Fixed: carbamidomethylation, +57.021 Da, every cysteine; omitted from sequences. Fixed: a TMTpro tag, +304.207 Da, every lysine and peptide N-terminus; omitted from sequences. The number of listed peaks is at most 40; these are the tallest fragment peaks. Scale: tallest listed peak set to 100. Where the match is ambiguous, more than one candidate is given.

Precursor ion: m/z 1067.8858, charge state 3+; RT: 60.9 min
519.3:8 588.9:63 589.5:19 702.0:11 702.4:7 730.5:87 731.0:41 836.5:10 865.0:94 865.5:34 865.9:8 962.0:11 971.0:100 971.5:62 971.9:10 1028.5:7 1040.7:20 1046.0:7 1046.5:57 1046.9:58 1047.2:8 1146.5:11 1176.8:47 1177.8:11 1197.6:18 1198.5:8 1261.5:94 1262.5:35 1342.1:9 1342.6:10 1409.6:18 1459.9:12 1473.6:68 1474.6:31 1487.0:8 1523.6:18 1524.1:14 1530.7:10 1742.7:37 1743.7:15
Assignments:
519.3	b2
588.9	y5++
702.0	y7++
730.5	y8++
836.5	y10++ or b5
865.0	y11++
962.0	y13-H2O++
971.0	y13++
1028.5	y14++
1146.5	b7
1176.8	y5
1177.8	y5 iso1
1261.5	b8
1262.5	b8 iso1
1342.6	y19++
1459.9	y8
1473.6	b10
1474.6	b10 iso1
1530.7	b11
1742.7	b13
1743.7	b13 iso1
Peptide matches:
  VDDTTM(ox)YDPDGPDGPEPPVKK, good
Modified residues: oxidation on M6; Calculated monoisotopic mass: 3200.6369 Da; Explained intensity: 64%; Bond coverage: 8 of 20; Protein: Putative secreted protease (KY5_3060c, A0A291Q939); Position in protein: 122-142; Species: Streptomyces formicae; Observed mass: 3200.636 Da

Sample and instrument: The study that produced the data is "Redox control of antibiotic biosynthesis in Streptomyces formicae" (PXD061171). In terms of species, the sample is from Streptomyces formicae. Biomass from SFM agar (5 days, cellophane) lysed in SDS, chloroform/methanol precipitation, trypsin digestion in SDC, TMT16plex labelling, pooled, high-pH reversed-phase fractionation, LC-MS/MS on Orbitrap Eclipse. Experimental condition: material: whole-cell biomass; medium: SFM agar; time: 5 days growth. Digestion enzyme: trypsin. The fragmentation method was CID, and the measurements were made on Orbitrap Eclipse. MS2 resolution: low (0.5 m/z tolerance).